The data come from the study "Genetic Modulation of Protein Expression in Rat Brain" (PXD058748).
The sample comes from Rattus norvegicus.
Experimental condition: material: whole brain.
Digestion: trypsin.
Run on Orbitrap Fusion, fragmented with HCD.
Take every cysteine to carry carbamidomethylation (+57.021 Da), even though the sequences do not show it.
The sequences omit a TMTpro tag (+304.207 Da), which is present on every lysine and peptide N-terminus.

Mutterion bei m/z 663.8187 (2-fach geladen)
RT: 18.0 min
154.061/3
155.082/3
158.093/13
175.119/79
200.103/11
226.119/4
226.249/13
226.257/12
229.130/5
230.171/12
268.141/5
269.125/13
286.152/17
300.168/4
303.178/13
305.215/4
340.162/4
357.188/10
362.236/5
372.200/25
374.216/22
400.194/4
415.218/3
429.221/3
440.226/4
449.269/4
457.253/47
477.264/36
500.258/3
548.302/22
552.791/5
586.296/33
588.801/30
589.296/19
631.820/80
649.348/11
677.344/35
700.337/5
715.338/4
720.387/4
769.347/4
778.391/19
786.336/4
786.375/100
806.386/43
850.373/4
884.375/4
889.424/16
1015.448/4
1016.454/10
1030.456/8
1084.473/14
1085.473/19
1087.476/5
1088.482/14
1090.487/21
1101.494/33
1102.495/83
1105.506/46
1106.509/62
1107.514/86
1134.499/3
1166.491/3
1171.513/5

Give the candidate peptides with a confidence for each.
1. GDAEEM[Oxidation]AQR | confident

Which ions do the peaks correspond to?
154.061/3 ?
155.082/3 ?
158.093/13 y1-NH3
175.119/79 y1
200.103/11 ?
226.119/4 ?
226.249/13 ?
226.257/12 ?
229.130/5 ?
230.171/12 ?
268.141/5 ?
269.125/13 ?
286.152/17 y2-NH3
300.168/4 ?
303.178/13 y2
305.215/4 whole tag
340.162/4 ?
357.188/10 y3-NH3
362.236/5 b1
372.200/25 ?
374.216/22 y3
400.194/4 ?
415.218/3 ?
429.221/3 ?
440.226/4 ?
449.269/4 a2
457.253/47 y4-CH4SO
477.264/36 b2
500.258/3 ?
548.302/22 b3
552.791/5 ?
586.296/33 y5-CH4SO
588.801/30 ?
589.296/19 ?
631.820/80 p-CH4SO++
649.348/11 a4
677.344/35 b4
700.337/5 ?
715.338/4 y6-CH4SO
720.387/4 ?
769.347/4 ?
778.391/19 a5
786.336/4 ?
786.375/100 y7-CH4SO
806.386/43 b5
850.373/4 y7
884.375/4 ?
889.424/16 b6-CH4SO
1015.448/4 ?
1016.454/10 ?
1030.456/8 ?
1084.473/14 ?
1085.473/19 ?
1087.476/5 ?
1088.482/14 ?
1090.487/21 ?
1101.494/33 ?
1102.495/83 ?
1105.506/46 ?
1106.509/62 ?
1107.514/86 ?
1134.499/3 b8-H2O
1166.491/3 ?
1171.513/5 ?